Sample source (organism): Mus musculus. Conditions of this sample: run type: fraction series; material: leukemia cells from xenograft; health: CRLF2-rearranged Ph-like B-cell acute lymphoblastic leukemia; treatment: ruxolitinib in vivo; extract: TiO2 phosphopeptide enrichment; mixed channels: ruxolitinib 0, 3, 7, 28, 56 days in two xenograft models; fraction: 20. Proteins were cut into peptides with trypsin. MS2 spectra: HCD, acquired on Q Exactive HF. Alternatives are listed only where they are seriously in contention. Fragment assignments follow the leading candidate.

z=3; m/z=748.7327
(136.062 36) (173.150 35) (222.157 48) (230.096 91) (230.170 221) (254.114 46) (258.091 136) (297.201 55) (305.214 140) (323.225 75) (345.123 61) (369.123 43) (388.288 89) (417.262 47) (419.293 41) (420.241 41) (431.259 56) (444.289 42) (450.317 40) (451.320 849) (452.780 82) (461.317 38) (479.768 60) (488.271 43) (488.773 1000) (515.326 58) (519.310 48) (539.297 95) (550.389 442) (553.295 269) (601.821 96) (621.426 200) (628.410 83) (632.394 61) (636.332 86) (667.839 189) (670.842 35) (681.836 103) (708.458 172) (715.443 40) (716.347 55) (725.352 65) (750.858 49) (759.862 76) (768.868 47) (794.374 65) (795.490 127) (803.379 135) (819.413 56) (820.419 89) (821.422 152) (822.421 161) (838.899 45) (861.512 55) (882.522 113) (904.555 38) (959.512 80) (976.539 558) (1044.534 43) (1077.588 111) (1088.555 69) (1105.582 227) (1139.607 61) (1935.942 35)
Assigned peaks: y1 +K[TMTpro] = 451.320 | y2 +V = 550.389 | y3 +A = 621.426 | y4 +S = 708.458 | y5 +S = 795.490 | y6 +S = 882.522 | y8 +PC[Carbamidomethyl] = 1139.607 | b1 +[TMTpro]-R = 461.317 | b3^2 +AL = 323.225 | b5 +SE = 861.512 | b5^2 = 431.259 | b6 +D = 976.539 | b6^2 = 488.773 | b7 +E = 1105.582 | b7^2 = 553.295 | b8^2 +P = 601.821 | b9^2 +C[Carbamidomethyl] = 681.836 | b10^2 +S = 725.352 | b11^2 +S = 768.868 | b2-NH3 = 515.326 | b3-NH3 = 628.410 | b4-NH3 = 715.443 | b6-NH3 = 959.512 | b6-H2O^2 = 479.768 | b7-NH3 = 1088.555 | b10-H2O^2 = 716.347 | b11-H2O^2 = 759.862 | b12-H2O^2 = 803.379 | b13-H2O^2 = 838.899 | a7 = 1077.588 | internal-PC[Carbamidomethyl]-CO = 230.096 | internal-PC[Carbamidomethyl] = 258.091 | internal-PC[Carbamidomethyl]S = 345.123 | whole tag = 305.214
Best hit: [TMTpro]-RALSEDEPC[Carbamidomethyl]SSSAVK[TMTpro]
Conf.: 0.99
Alternatives: -
Modified residues: a TMTpro tag on the N-terminus, carbamidomethylation on C9 and a TMTpro tag on K15 | Chemical formula: C81[13C]14H160N22[15N]4O33S | Error: +2.2 ppm | Explained intensity: 73% | Bond coverage: 12 of 14 | Source protein: E3 ubiquitin-protein ligase UHRF1 (Uhrf1, Q8VDF2) | Residues: 158-172 | Species: Mus musculus